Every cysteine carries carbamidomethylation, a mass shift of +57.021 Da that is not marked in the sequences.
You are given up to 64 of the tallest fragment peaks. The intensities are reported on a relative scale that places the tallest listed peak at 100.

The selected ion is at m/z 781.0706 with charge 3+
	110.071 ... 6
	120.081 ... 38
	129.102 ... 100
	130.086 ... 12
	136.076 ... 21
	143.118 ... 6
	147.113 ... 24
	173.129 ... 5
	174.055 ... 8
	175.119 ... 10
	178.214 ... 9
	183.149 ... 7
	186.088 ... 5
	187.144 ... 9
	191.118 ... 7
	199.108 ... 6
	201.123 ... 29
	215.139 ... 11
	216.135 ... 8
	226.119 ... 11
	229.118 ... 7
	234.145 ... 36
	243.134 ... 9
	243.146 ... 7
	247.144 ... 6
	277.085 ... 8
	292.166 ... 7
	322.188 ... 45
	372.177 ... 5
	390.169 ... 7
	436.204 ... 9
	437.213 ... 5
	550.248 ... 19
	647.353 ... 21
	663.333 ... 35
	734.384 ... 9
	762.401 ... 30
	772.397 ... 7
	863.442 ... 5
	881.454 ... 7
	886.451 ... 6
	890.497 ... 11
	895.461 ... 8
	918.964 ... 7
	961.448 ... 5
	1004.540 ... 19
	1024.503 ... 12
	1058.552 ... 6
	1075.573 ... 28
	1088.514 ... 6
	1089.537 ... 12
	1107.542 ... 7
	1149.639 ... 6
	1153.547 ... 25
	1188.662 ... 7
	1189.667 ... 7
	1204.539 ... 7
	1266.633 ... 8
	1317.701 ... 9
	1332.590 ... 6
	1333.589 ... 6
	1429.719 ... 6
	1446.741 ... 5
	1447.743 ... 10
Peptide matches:
  KYTIM(ox)ELEELANKVLNSDSK (almost certain)
Calculated mass: 2340.1883 Da; Bonds covered: 13 of 19; Measured neutral mass: 2340.190 Da; Order not fixed by the main ion series: K1-Y2, T3-L7, S17-D18
Peak assignments:
y1-H2O	129.102
y2	234.145
y6	663.333
y7	762.401
y10	1075.573
b9	1153.547
y1	147.113
imm. Y	136.076
y9	1004.540
y5	550.248
b19-NH3²⁺	1089.537
y1-NH3	130.086
b8	1024.503
int(TI)	215.139
y8	890.497
y12	1317.701
y4	436.204
int(TI-CO)	187.144
int(EL)	243.134
int(M(ox)E)	277.085
y2-H2O	216.135
b10	1266.633
b7	895.461
int(NK)	243.146
int(IM(ox)E)	390.169
b2	292.166
y11 M+1	1189.667
y11	1188.662
y13-NH3	1429.719
y10-NH3	1058.552
int(AN)	186.088
int(ELE)	372.177
y13	1446.741
y4 M+1	437.213

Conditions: The sample was sourced from Borreliella burgdorferi. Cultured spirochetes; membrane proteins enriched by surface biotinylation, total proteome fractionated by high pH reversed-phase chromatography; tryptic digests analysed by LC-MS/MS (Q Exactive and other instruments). Sample conditions: run type: fraction series; strain: B31-5A4; extract: total proteome, high pH reversed-phase fractionation; fraction: fraction 11.